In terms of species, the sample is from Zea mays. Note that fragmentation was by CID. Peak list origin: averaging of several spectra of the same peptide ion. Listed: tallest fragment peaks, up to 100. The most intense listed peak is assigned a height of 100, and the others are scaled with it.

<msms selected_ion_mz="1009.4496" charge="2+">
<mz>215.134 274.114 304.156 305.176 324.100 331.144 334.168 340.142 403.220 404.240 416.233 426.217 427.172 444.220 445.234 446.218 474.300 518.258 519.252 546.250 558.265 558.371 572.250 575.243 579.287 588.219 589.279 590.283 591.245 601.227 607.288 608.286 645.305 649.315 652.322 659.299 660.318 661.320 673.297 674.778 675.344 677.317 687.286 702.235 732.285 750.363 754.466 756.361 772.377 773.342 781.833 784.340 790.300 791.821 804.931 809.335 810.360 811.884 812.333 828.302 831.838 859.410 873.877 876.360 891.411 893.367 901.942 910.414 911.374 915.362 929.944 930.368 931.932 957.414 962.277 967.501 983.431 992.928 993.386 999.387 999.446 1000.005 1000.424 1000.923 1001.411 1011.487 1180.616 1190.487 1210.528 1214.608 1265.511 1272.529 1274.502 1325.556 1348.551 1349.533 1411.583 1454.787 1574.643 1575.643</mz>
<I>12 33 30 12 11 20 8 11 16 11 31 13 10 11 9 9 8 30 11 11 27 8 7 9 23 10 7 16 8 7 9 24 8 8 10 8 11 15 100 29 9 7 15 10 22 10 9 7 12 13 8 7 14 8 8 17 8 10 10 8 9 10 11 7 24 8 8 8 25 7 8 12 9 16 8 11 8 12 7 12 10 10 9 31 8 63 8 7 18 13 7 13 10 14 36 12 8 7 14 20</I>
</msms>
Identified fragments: y2 = 304.156, y3 = 403.220, y4 = 518.258, y5 = 589.279, y6 = 660.318, y8 = 910.414, y13 = 1411.583, y14 = 1574.643, b2 = 274.114, b3 = 331.144, b4 = 444.220, b5 = 607.288, b7 = 809.335, y5-NH3 = 572.250, y8-NH3 = 893.367, b4-H2O = 426.217, a5 = 579.287, parent-H2O(2+) = 1000.424, parent-NH3(2+) = 1000.923, parent-NH3(2+) M+1 = 1001.411, y14 M+1 = 1575.643
ID: C(cam)LGLYSDNGQYSAADVER (firm)
Mods: carbamidomethylation on C1 | Molecular formula: C84H128N24O32S | Backbone bonds with an ion: 11 of 17 | Order taken from the database: C1-L2, S6-D7, N8-Q10, Y11-S12, E17-R18